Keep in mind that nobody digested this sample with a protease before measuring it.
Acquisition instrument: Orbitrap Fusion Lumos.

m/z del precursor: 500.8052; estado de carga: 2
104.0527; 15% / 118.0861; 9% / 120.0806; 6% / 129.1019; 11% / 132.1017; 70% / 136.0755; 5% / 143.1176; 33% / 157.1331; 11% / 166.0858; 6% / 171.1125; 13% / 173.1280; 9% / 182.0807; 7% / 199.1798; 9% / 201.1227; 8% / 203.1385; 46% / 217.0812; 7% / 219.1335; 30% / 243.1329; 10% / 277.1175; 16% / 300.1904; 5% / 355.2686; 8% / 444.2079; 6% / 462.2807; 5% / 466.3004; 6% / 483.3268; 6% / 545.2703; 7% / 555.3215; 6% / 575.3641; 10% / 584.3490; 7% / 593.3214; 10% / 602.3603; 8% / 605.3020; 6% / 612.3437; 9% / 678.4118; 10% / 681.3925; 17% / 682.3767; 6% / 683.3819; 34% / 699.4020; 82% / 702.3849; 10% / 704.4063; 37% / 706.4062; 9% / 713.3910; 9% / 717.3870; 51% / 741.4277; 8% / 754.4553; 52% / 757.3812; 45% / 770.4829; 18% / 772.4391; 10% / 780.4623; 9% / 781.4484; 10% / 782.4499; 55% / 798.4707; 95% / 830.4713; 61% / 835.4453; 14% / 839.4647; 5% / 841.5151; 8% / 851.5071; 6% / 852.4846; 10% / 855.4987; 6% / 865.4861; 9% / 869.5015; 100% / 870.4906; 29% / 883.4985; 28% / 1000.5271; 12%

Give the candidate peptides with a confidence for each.
KLIQSEVAL
Reliability: confident

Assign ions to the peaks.
y(1) 132.1017, y(2) 203.1385, b(3) 355.2686, internal QSEV 444.2079, b(4)-NH3 466.3004, b(4) 483.3268, b(6)-H2O 681.3925, b(6)-NH3 682.3767, b(6) 699.4020, b(7)-H2O 780.4623, b(7)-NH3 781.4484, b(7) 798.4707, a(8) 841.5151, b(8)-NH3 852.4846, b(8) 869.5015

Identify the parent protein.
Thyroid receptor-interacting protein 11 (TRIP11, Q15643, Homo sapiens), residues 563 to 571.